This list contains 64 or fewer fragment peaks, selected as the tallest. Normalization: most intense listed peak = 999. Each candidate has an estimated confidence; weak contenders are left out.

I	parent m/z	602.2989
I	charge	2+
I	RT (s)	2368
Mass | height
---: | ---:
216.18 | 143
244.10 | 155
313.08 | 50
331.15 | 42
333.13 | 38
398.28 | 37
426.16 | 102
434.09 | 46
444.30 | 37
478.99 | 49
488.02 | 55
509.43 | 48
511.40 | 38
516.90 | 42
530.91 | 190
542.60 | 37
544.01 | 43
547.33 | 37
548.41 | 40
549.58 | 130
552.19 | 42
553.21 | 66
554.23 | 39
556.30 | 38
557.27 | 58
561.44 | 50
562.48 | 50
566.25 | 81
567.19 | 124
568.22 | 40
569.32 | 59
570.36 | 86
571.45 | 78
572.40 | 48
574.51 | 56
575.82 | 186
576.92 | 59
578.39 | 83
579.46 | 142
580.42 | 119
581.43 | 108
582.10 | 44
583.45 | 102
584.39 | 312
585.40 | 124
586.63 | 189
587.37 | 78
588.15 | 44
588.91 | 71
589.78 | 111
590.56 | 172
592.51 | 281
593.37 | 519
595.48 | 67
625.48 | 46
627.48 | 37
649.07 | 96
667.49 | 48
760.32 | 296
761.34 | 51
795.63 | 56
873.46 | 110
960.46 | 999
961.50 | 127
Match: (+57.02)-SVSLYYTGEK
Chance of being right: 55%
Matched peaks: 216.18 a_2, 244.10 b_2, 313.08 b_3-H2O, 331.15 b_3, 333.13 y_3, 426.16 b_4-H2O, 434.09 y_4, 444.30 b_4, 593.37 parent-H2O++, 760.32 y_6, 761.34 y_6 isotope, 873.46 y_7, 960.46 y_8, 961.50 y_8 isotope

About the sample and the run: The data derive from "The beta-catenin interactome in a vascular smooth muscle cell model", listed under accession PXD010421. In terms of species, the sample is from Rattus norvegicus. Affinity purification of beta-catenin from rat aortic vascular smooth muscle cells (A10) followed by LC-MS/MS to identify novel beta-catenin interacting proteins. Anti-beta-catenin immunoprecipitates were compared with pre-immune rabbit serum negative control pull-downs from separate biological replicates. The peptides result from digestion with trypsin. Recorded with CID fragmentation (instrument: LTQ Orbitrap Elite). MS2 resolution: low (0.5 m/z tolerance).